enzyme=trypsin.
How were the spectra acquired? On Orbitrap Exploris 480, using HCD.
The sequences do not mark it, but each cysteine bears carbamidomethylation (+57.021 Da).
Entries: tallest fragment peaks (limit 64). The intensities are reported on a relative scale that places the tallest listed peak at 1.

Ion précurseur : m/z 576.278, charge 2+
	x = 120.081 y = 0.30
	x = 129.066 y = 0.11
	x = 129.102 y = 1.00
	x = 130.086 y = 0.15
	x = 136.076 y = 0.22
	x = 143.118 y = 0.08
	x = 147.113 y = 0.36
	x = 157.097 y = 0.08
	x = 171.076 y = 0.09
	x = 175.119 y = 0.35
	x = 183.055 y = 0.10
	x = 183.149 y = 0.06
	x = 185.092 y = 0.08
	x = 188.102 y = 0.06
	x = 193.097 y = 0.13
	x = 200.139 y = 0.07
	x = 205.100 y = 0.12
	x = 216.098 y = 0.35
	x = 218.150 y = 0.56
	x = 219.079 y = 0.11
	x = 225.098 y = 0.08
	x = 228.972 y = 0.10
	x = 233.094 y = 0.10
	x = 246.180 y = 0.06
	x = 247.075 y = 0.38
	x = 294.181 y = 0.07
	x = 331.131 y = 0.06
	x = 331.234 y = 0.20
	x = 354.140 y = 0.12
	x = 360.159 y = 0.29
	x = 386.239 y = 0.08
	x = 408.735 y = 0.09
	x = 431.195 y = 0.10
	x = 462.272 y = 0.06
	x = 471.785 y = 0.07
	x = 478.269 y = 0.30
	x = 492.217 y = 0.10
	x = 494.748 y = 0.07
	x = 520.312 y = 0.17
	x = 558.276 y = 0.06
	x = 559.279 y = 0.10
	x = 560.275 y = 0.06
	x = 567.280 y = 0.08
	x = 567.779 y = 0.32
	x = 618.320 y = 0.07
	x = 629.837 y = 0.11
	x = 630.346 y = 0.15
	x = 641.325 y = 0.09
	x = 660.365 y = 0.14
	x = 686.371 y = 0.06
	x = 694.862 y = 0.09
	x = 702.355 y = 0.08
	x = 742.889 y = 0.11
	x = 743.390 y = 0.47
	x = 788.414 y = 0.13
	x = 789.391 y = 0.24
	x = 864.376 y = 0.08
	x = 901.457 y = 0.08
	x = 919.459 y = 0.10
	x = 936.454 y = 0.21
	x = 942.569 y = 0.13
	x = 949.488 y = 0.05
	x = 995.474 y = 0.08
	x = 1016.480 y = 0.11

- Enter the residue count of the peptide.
  Its length is 10 residues.

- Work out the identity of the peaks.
  147.113 y1, 294.181 y2, 478.269 y4, 702.355 y6, 789.391 y7, 936.454 y8, 216.098 b2, 129.102 y1-18, 130.086 y1-17, 188.102 a2, 567.280 precursor-18(2+), 120.081 F immonium

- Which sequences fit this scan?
  - TNFSSHPSFK, 0.99

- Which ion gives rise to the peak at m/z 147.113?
  What appears at m/z 147.113 is y1, namely the last residue (K), charge 1+.

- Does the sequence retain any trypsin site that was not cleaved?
  No.

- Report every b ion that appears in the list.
  b2.

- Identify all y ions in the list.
  y1, y2, y4, y6, y7 and y8.